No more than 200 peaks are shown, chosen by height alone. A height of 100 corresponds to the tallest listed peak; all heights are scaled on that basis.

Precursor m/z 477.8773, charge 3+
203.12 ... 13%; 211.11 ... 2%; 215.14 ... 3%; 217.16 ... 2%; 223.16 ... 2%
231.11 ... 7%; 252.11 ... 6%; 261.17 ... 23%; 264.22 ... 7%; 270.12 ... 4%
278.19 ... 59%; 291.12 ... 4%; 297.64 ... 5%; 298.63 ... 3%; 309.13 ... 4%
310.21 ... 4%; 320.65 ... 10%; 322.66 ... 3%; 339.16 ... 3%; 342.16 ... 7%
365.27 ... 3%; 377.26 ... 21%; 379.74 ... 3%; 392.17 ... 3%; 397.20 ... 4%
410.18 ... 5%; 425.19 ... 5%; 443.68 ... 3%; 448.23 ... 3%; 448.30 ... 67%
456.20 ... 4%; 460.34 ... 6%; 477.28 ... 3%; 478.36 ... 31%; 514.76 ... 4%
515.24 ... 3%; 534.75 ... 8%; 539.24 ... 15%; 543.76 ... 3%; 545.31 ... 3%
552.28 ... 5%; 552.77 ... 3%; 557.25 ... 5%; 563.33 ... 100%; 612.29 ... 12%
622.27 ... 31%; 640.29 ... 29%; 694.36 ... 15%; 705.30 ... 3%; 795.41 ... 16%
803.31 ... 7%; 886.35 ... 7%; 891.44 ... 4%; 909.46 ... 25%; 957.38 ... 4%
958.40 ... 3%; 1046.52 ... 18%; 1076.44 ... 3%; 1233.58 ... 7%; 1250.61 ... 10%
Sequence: T[Phospho]FGHNTMDAVPR[Label:13C(6)]
Confidence: very strong
Mods: phosphorylation on T1 and a heavy SILAC label on R12; Chemical formula: C51[13C]6H89N18O21PS; Calculated mass: 1430.6109 Da; Share of listed intensity explained: 74%; Taxon: Homo sapiens; Measured neutral mass: 1430.610 Da
Fragment annotation:
m/z 278.19: y2
m/z 377.26: y3
m/z 448.30: y4
m/z 563.33: y5
m/z 694.36: y6
m/z 795.41: y7
m/z 909.46: y8
m/z 1046.52: y9
m/z 552.28: y10^2
m/z 1250.61: y11
m/z 261.17: y2-17
m/z 545.31: y5-18
m/z 891.44: y8-18
m/z 514.76: y9-18^2
m/z 515.24: y9-17^2
m/z 543.76: y10-17^2
m/z 1233.58: y11-17
m/z 231.11: b2-98
m/z 425.19: b4-98
m/z 539.24: b5-98
m/z 270.12: b5-98^2
m/z 640.29: b6-98
m/z 320.65: b6-98^2
m/z 886.35: b8-98
m/z 443.68: b8-98^2
m/z 957.38: b9-98
m/z 252.11: HN internal
m/z 309.13: GHN internal
m/z 342.16: FGH internal
m/z 410.18: GHNT internal
m/z 456.20: FGHN internal
m/z 552.77: y10^2+i
m/z 958.40: b9-98+i

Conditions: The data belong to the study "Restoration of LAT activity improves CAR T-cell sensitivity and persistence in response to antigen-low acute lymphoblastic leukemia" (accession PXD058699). Sample species: Homo sapiens. The proteins were cleaved with trypsin. The peptides were measured on Q Exactive HF-X. Fragment peaks have been charge-reduced to 1+ wherever their charge could be determined.